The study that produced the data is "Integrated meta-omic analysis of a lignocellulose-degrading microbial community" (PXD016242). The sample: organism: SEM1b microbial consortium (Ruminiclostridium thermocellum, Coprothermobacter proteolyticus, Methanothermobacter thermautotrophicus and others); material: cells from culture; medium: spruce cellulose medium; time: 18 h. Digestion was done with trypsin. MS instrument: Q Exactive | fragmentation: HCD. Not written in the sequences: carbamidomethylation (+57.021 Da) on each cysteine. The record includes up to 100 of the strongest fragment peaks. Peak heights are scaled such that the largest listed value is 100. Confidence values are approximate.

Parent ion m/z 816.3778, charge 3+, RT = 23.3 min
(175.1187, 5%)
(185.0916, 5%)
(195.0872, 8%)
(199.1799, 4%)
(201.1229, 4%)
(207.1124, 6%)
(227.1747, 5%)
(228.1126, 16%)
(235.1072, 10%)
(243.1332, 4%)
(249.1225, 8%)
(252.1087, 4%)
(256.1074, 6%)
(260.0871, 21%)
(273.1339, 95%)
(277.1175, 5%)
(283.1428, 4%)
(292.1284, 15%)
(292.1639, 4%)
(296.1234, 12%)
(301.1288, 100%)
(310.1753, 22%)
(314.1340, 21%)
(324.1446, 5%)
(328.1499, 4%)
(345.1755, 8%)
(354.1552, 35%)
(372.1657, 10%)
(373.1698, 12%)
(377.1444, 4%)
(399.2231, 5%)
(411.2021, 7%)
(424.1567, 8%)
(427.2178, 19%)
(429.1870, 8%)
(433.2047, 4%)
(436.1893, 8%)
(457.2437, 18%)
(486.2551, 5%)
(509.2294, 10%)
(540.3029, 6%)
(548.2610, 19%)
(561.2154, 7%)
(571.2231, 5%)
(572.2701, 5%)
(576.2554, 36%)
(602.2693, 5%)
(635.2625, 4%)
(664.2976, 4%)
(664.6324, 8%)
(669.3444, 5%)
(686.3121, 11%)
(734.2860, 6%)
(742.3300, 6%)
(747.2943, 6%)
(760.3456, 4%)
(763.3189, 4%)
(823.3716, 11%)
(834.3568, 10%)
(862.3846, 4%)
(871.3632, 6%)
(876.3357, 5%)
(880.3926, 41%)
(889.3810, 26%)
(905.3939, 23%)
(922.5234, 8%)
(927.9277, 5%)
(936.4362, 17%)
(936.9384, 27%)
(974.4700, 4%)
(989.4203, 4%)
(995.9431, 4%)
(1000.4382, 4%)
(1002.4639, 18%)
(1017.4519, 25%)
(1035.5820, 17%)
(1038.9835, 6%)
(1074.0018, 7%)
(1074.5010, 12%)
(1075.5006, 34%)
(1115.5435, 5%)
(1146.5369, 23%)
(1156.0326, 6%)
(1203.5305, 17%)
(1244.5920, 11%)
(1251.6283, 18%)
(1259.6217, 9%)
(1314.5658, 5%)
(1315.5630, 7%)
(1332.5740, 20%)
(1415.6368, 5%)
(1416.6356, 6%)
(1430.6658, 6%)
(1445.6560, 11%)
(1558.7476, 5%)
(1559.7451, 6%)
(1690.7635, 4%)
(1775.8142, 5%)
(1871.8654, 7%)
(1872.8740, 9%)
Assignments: y2 +YK 310.1753; y3 +F 457.2437; y4 +D 572.2701; y5 +N 686.3121; y6 +H 823.3716; y7 +G 880.3926; y8 +H 1017.4519; y8^2 509.2294; y9 +W 1203.5305; y9^2 602.2693; y10 +E 1332.5740; y11 +I 1445.6560; y12 +L 1558.7476; y15 +PSE 1871.8654; y15^2 936.4362; y18^2 +AGF 1074.0018; b2 +HY 301.1288; b3 +A 372.1657; b4 +G 429.1870; b5 +F 576.2554; b7 +PS 760.3456; b8 +E 889.3810; b9 +L 1002.4639; b10 +I 1115.5435; b11 +E 1244.5920; b12 +W 1430.6658; b17^2 995.9431; y2-18 292.1639; y7-18 862.3846; y10-18 1314.5658; y15-17^2 927.9277; y19-18^2 1146.5369; b3-18 354.1552; b6-18^2 328.1499; b7-18 742.3300; b8-18 871.3632; b8-18^2 436.1893; a2 273.1339; a5 548.2610; a9 974.4700; int PS 185.0916; int HG 195.0872; int LI-28 199.1799; int YA-28 207.1124; int LI 227.1747; int YA 235.1072; int EL 243.1332; int HN 252.1087; int YAG 292.1284; int PSE-18 296.1234; int PSE 314.1340; int WH 324.1446; int NDF 377.1444; int GHND 424.1567; int PSEL 427.2178; int PSELI 540.3029; int PSELIE 669.3444; y15^2 isotope 936.9384; y18^2 isotope 1074.5010; y10-18 isotope 1315.5630; y12 isotope 1559.7451; y15 isotope 1872.8740
Peptide call: HYAGFPSELIEWHGHNDFYK
Match probability: 0.99
Monoisotopic mass: 2446.1131 Da; Precursor error: -0.6 ppm; Bonds covered: 16 of 19; Protein's organism: Acetivibrio thermocellus; Observed mass: 2446.112 Da; Residues the ladder does not order: H1-Y2, P6-S7, Y19-K20